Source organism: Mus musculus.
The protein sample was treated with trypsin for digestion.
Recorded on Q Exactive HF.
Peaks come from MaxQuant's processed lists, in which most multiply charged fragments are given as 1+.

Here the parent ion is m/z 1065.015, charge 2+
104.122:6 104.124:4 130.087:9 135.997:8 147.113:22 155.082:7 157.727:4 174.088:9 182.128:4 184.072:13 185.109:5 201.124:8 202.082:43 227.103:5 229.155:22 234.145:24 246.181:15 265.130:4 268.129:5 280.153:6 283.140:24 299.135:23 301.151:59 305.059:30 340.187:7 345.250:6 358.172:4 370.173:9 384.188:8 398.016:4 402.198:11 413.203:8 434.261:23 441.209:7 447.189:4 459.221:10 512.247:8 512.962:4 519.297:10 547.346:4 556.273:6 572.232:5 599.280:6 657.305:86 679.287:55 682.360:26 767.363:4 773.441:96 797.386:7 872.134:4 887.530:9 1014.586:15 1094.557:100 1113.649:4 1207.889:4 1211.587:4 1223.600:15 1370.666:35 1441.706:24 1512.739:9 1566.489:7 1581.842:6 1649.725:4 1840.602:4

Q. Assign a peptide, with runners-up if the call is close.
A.
#1 NSVTGGTAAFEPSLDYC(pam)VVK (confidence 0.90)

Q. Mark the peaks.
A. 130.087 y1-NH3; 147.113 y1; 174.088 a2; 184.072 b2-H2O; 201.124 int. VT; 202.082 b2; 227.103 int. EP; 229.155 y2-NH3; 246.181 y2; 283.140 b3-H2O; 301.151 b3; 345.250 y3; 384.188 b4-H2O; 402.198 b4; 413.203 int. PSLD; 441.209 b5-H2O; 459.221 b5; 519.297 y4; 599.280 b7-H2O; 682.360 y5; 797.386 y6; 1094.557 y9; 1223.600 y10; 1370.666 y11; 1441.706 y12; 1512.739 y13

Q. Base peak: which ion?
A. m/z 1094.557 corresponds to y9, i.e. the last 9 residues (PSLDYCVVK), charge 1+.

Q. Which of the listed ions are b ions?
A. b2, b3, b4 and b5.

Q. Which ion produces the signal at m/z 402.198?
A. The peak at m/z 402.198 is assigned to b4, which represents the first 4 residues (NSVT), charge 1+.